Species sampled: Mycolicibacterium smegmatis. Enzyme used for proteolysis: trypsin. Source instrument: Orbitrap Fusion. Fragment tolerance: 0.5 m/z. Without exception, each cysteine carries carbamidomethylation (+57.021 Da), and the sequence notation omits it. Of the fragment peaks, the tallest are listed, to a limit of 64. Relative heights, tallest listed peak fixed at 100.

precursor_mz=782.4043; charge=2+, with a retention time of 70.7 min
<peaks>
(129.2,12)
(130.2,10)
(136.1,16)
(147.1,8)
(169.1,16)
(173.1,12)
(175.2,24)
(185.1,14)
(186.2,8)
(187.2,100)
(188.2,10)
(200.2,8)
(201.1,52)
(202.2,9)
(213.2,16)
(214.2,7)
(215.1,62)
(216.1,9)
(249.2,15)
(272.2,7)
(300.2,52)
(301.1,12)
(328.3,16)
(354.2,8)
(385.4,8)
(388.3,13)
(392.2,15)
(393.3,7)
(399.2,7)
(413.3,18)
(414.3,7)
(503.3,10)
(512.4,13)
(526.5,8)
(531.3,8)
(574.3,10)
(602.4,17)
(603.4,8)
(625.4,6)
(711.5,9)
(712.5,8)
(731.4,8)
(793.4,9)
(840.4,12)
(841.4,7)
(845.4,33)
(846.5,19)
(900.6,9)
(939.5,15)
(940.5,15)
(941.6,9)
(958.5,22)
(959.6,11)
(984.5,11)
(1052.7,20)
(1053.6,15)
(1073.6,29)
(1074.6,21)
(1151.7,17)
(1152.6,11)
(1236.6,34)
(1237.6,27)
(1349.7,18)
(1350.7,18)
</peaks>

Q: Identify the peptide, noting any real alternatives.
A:
1. TILYDINEANLER - very high

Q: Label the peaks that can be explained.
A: imm Y = 136.1, y(1) = 175.2, a(2) = 187.2, b(2) = 215.1, a(3) = 300.2, b(3) = 328.3, y(3)-H2O = 399.2, y(4) = 531.3, y(5) = 602.4, y(5) isotope = 603.4, y(6) = 731.4, y(7) = 845.4, y(7) isotope = 846.5, y(8)-H2O = 940.5, y(8)-H2O isotope = 941.6, y(8) = 958.5, y(8) isotope = 959.6, y(9) = 1073.6, y(9) isotope = 1074.6, y(10) = 1236.6, y(10) isotope = 1237.6, y(11) = 1349.7, y(11) isotope = 1350.7

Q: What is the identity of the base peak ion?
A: m/z 187.2 corresponds to a(2), i.e. the first 2 residues (TI), charge 1+, minus CO.

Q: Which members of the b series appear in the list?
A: b2 and b3.

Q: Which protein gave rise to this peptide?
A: 3-hydroxybutyryl-CoA dehydrogenase (MSMEG_4116, A0QZR0), residues 35 to 47.

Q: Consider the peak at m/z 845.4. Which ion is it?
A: m/z 845.4: y(7), the last 7 residues (NEANLER), charge 1+.